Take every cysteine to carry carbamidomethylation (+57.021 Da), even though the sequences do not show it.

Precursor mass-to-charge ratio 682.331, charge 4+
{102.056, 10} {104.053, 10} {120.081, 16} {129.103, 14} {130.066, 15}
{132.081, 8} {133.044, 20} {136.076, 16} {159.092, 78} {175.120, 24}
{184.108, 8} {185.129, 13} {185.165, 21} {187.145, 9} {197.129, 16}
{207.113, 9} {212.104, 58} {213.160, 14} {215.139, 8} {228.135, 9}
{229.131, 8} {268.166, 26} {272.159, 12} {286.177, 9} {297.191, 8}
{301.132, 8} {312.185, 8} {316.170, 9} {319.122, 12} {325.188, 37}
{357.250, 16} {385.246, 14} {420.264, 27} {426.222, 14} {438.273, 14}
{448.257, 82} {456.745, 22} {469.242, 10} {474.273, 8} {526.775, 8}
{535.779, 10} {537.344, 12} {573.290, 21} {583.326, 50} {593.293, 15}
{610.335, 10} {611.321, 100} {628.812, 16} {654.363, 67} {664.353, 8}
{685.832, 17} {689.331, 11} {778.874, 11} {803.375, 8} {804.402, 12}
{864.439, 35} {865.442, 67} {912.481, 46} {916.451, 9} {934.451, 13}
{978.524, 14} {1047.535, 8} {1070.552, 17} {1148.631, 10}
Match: GSPNILVLSECWNADGTPNKFNHR [0.90]
PTMs: only the fixed ones
Formula: C118H180N36O37S
Calculated mass: 2725.3031 Da
Bonds covered: 10 of 23
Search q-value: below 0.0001
Protein match: Glutamine synthetase (gln-1, Q86ZF9)
Organism: Neurospora crassa
Measured neutral mass: 2725.295 Da
Matched peaks: y1 175.12, y3 426.22, y4 573.29, y7 912.48, y7^2 456.75, y9 1070.55, y9^2 535.78, y10^2 593.29, y11^2 628.81, y12^2 685.83, y13^2 778.87, b5 469.24, y9-H2O^2 526.78, internal PNI 325.19, internal PNIL 438.27, internal PNILV 537.34, immonium E 102.06, immonium F 120.08, immonium C(cam) 133.04, immonium W 159.09

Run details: Sample organism: Neurospora crassa. The proteins underwent trypsin digestion. Spectrometer: Q Exactive.